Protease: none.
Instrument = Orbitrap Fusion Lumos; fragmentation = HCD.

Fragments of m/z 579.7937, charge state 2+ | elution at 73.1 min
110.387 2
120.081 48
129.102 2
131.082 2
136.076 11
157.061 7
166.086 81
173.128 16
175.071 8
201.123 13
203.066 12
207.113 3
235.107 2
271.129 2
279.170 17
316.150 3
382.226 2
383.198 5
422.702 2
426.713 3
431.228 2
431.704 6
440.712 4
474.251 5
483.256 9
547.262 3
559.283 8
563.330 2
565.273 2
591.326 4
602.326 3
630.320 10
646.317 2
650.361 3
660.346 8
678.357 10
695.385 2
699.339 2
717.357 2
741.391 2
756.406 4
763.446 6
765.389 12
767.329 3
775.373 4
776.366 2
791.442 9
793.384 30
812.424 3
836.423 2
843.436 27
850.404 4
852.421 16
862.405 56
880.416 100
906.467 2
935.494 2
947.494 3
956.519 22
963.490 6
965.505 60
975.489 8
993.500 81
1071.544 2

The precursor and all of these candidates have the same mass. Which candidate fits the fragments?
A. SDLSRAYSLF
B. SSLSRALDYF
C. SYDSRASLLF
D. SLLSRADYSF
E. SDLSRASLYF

The answer is SDLSRAYSLF, option A. b and y ions matched in the spectrum: 14 for A, 5 for B, 7 for C, 6 for D and 11 for E.

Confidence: 99%
Peak annotations: 880.416 [b8] | 993.500 [b9] | 166.086 [y1] | 965.505 [a9] | 862.405 [b8-H2O] | 120.081 [imm(F)] | 793.384 [b7] | 843.436 [y7] | 956.519 [y8] | 279.170 [y2] | 173.128 [int(LS-CO)] | 852.421 [a8] | 201.123 [int(LS)] | 765.389 [a7] | 203.066 [b2] | 136.076 [imm(Y)] | 630.320 [b6] | 559.283 [b5] | 975.489 [b9-H2O] | 175.071 [a2] | 431.704 [b8-H2O²⁺] | 756.406 [y6] | 440.712 [b8²⁺] | 775.373 [b7-H2O] | 602.326 [a6] | 207.113 [int(AY-CO)] | 316.150 [b3] | 1071.544 [y9] | 235.107 [int(AY)]